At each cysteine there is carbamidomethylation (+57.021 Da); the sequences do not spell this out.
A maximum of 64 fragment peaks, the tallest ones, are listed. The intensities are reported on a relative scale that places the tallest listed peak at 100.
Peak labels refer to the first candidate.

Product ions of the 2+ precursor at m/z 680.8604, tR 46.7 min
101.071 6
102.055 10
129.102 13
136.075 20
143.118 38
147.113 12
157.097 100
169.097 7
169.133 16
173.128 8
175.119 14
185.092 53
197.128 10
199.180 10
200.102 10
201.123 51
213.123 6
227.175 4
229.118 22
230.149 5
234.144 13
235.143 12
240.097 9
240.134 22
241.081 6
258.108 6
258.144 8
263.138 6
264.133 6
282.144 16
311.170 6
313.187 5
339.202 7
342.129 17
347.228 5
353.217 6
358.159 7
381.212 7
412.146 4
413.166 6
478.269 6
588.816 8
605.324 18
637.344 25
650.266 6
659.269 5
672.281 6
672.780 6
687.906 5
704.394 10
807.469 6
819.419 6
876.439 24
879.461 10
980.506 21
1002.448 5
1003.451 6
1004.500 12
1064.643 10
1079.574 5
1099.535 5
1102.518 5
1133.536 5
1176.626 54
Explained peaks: 147.113 (y1 +K) | 234.144 (y2 +S) | 347.228 (y3 +L) | 478.269 (y4 +M) | 879.461 (y8) | 980.506 (y9 +T) | 1079.574 (y10 +V) | 1176.626 (y11 +P) | 588.816 (y11++) | 637.344 (y12++ +P) | 185.092 (b2 +SP) | 282.144 (b3 +P) | 381.212 (b4 +V) | 129.102 (y1-H2O) | 264.133 (b3-H2O) | 157.097 (a2) | 353.217 (a4) | 101.071 (imm. Q)
Putative peptide: SPPVTSSQVMLSK
Posterior probability: 99%
Other possibilities: none found
Chemical formula: C58H101N15O20S | Calculated monoisotopic mass: 1359.7068 Da | Matched intensity: 43% | Precursor neutral mass: 1359.706 Da

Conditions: The sample under study is from Homo sapiens. Sample conditions: method: strong cation exchange fractionation; extract: strong cation exchange peptide fraction; fraction: SCX fraction 3. Frag. method: HCD.